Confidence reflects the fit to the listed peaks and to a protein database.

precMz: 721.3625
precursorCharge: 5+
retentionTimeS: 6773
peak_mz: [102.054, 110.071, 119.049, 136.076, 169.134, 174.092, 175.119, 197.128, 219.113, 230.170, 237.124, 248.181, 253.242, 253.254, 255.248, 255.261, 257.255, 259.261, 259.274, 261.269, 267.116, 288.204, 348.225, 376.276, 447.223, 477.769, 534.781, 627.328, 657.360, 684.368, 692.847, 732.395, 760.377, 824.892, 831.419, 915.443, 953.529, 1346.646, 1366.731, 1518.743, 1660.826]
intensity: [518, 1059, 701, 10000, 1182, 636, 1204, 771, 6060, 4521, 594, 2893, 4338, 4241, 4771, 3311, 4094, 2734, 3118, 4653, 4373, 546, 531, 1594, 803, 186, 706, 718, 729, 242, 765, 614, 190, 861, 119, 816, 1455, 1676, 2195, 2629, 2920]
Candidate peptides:
- [TMT6plex]-YMSTQQRPYYLPVVEATYDDEEYRK[TMT6plex] (90%)
Formula: C157[13C]8H246N36[15N]2O50S; Theoretical neutral mass: 3601.7805 Da; Mass error: -1.2 ppm; Intensity explained: 32%; Source protein: Hemicentin (MGAL_10B047027, A0A8B6FU41); Stretches of unproven order: Y1-Y9, Y10-L11, P12-E15, A16-T17, Y18-D19, Y23-R24
Marked peaks: E immonium at 102.054 | Y immonium at 136.076 | tag ion at 230.170 | y3^2+ at 348.225 | y1 at 376.276 | y6^2+ at 534.781 | b9^2+ at 692.847 | y5 at 953.529 | y8 at 1346.646 | y10 at 1518.743 | b11 at 1660.826

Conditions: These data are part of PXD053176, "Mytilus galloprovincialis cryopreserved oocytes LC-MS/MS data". Source species: Mytilus galloprovincialis. Sample conditions: material: oocytes; multiplexed conditions: seawater control, DMSO 1.5 M, ethylene glycol 1.5 M, each cryoprotectant with flash freezing or monitored slow freezing; fraction: 5. The digesting enzyme was trypsin. Acquired on LTQ Orbitrap Elite.